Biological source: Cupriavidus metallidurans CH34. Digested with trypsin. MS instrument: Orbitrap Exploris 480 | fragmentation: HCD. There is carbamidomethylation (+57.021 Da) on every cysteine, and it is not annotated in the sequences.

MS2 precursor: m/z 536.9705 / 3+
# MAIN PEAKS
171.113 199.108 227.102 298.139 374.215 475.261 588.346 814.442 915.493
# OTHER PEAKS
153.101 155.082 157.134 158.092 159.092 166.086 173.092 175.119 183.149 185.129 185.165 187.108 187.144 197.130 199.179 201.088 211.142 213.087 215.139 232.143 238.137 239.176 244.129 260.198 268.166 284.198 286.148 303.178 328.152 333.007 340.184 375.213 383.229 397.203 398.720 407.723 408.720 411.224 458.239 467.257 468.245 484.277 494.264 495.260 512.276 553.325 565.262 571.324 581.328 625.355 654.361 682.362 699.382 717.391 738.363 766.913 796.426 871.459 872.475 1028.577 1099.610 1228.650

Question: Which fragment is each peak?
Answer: {"153.101": "b2-H2O", "155.082": "internal TA-H2O", "157.134": "internal AL-CO", "158.092": "y1-NH3", "171.113": "b2", "173.092": "internal TA", "175.119": "y1", "183.149": "internal IP-CO", "185.129": "internal AL", "187.144": "internal LT-CO", "197.130": "internal LT-H2O", "199.108": "internal TP", "201.088": "internal EA", "211.142": "internal IP", "215.139": "internal LT", "227.102": "internal PE", "238.137": "y5++", "284.198": "b3", "286.148": "y3-NH3", "298.139": "internal PEA", "303.178": "y3", "328.152": "internal TPE", "340.184": "internal IPE", "374.215": "y4", "383.229": "internal ALTP", "398.720": "y8-H2O++", "407.723": "y8++", "411.224": "internal IPEA", "475.261": "y5", "571.324": "y6-NH3", "581.328": "b6", "588.346": "y6", "699.382": "y7-H2O", "717.391": "y7", "796.426": "y8-H2O", "814.442": "y8", "915.493": "y9", "1028.577": "y10", "1099.610": "y11", "1228.650": "y12"}

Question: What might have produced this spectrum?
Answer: GLIPEALTPELTAGAR
Chance of being right: 99%

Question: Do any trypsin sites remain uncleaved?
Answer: There are none.

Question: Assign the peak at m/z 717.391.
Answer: The peak at m/z 717.391 comes from y7, that is, the last 7 residues (ELTAGAR), charge 1+.

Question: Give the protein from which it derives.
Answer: Aminotransferase family protein (Rmet_2513, Q1LKD6), residues 152 to 167.